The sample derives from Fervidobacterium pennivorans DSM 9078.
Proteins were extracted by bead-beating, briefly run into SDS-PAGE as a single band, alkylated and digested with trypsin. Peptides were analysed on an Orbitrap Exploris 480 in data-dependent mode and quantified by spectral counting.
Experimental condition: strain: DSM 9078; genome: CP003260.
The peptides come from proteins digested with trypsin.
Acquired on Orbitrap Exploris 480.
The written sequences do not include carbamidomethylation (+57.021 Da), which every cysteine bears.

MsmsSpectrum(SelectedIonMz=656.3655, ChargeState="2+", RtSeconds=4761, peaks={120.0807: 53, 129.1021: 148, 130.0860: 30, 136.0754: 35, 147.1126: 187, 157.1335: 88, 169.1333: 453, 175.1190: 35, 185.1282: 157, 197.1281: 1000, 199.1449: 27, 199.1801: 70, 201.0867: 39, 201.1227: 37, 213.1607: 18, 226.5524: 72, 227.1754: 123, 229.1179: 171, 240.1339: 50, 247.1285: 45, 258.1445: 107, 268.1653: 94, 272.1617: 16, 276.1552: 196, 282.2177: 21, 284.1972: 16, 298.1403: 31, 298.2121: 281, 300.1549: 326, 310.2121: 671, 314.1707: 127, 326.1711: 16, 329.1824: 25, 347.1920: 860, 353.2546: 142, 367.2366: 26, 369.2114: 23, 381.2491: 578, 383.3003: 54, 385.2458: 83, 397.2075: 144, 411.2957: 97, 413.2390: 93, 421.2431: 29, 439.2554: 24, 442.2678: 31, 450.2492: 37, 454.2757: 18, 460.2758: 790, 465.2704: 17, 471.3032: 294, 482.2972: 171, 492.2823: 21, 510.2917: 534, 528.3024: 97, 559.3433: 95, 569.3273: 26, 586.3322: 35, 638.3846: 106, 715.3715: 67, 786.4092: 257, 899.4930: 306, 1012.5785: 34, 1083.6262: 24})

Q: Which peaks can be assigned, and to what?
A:
175.1190  y1
471.3032  y4
586.3322  y5
715.3715  y6
786.4092  y7
899.4930  y8
450.2492  y8(2+)
1012.5785  y9
229.1179  b2
300.1549  b3
413.2390  b4
454.2757  y4-NH3
201.1227  a2
272.1617  a3
385.2458  a4

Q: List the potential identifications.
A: LDAIIAEDPKAR, probability 99%

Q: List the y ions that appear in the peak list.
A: y1, y4, y5, y6, y7, y8 and y9.

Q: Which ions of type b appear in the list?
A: b2, b3 and b4.

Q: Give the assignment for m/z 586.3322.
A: At m/z 586.3322 the ion is y5, which denotes the last 5 residues (DPKAR), charge 1+.